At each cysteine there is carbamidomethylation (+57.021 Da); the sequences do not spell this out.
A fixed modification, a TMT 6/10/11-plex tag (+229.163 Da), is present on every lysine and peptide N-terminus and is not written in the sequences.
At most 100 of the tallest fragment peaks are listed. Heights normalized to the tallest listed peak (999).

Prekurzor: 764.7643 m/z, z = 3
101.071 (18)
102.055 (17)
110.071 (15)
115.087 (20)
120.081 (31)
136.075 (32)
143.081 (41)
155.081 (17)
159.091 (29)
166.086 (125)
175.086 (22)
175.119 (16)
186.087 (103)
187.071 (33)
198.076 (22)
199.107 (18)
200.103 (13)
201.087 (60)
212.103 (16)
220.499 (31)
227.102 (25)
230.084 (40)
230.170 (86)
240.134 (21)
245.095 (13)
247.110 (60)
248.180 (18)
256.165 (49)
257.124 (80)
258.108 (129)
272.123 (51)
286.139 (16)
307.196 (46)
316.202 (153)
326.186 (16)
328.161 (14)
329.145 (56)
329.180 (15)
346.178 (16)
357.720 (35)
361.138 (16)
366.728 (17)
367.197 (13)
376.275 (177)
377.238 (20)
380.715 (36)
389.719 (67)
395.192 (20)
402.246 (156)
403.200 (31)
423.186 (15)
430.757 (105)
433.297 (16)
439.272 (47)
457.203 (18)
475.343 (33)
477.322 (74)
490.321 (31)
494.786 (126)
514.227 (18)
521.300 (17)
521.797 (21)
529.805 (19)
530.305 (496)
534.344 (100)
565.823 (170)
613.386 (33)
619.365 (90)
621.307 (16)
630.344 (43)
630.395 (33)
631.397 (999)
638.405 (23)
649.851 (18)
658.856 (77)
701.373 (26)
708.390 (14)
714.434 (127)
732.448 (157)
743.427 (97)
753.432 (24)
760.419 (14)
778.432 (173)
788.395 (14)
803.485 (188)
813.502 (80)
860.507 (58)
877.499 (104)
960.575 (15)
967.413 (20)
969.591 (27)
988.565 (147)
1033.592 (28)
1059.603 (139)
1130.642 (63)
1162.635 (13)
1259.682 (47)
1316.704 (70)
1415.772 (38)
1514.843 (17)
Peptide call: FLELAGQAAEGVVM(ox)PGTK (0.99)
Elemental formula: C97[13C]8H172N22[15N]2O30S; Mass error: +4.8 ppm; Backbone bonds with an ion: 17 of 17; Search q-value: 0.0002; Measured neutral mass: 2291.271 Da
Peak assignments: 101.071 imm Q | 102.055 imm E | 115.087 internal-AA-CO | 120.081 imm F | 143.081 internal-AA | 155.081 internal-PG | 186.087 internal-GQ | 187.071 internal-EG | 200.103 internal-QA | 201.087 internal-AE | 230.170 tag ion | 245.095 internal-M(ox)P | 247.110 internal-VM(ox) | 256.165 internal-GVV | 257.124 internal-AGQ | 258.108 internal-AEG | 272.123 internal-AAE | 286.139 internal-EGV | 307.196 y4-H2O 2+ | 316.202 y4 2+ | 328.161 internal-AGQA | 329.145 internal-AAEG | 346.178 internal-VVM(ox) | 357.720 y5-CH4SO 2+ | 376.275 y1 | 377.238 b1 | 380.715 y5-H2O 2+ | 389.719 y5 2+ | 403.200 internal-GVVM(ox) | 477.322 y2 | 490.321 b2 | 534.344 y3 | 613.386 y4-H2O | 619.365 b3 | 631.397 y4 | 714.434 b4-H2O | 732.448 b4 | 743.427 precursor-CH4SO 3+ | 760.419 y5-H2O | 778.432 y5 | 803.485 b5 | 813.502 y6-CH4SO | 860.507 b6 | 877.499 y6 | 960.575 a7 | 969.591 y8-CH4SO | 988.565 b7 | 1033.592 y8 | 1059.603 b8 | 1130.642 b9 | 1162.635 y9 | 1259.682 b10 | 1316.704 b11 | 1415.772 b12 | 1514.843 b13

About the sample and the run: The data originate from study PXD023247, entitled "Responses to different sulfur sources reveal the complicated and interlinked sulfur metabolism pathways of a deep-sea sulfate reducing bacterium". The sample under study is from Oceanidesulfovibrio marinus. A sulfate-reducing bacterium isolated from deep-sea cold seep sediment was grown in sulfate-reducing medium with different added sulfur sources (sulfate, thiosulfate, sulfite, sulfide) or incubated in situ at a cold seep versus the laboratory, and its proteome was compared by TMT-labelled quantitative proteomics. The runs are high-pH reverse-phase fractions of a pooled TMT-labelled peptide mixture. Experimental condition: run type: fraction series; strain: CS1; material: cells. enzyme=trypsin. Mass spectrometer: Q Exactive Plus. Fragmentation method: HCD.